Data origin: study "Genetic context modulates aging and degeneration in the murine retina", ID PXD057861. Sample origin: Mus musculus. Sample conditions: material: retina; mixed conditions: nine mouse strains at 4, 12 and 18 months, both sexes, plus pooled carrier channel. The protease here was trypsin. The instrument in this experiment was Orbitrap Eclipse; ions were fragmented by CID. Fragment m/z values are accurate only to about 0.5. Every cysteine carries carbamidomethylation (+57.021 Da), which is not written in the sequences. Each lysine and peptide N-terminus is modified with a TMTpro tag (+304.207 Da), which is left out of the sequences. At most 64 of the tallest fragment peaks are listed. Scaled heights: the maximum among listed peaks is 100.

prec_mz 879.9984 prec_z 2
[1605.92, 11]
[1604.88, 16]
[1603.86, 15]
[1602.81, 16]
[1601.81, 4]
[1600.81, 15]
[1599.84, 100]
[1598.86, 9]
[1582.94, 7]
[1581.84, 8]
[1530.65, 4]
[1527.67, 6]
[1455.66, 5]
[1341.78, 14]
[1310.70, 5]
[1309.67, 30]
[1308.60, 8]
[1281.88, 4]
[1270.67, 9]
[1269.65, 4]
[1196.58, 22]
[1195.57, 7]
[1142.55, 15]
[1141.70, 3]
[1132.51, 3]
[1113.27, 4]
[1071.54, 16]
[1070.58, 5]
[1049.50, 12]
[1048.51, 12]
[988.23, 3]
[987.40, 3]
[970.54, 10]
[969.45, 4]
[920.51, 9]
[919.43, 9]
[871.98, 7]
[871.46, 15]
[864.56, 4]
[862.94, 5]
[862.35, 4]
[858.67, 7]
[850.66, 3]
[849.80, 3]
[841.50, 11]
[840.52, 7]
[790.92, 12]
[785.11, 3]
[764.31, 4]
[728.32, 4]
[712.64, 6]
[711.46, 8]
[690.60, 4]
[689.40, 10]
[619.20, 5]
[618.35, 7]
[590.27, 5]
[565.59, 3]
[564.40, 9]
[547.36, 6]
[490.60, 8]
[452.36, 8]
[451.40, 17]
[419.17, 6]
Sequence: NAGAATEEFIK
Confidence: firm, 99%
PTMs: only the fixed ones
Mass error: +0.8 ppm
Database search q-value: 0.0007
Order not shown by the fragments: G3-A4
Assignments: 419.17: b1; 451.40: y1; 564.40: y2; 565.59: y2 isotope; 590.27: a4; 618.35: b4; 689.40: b5; 690.60: b5 isotope; 711.46: y3; 840.52: y4; 919.43: b7; 969.45: y5; 1048.51: b8; 1070.58: y6; 1141.70: y7; 1195.57: b9; 1269.65: y9; 1308.60: b10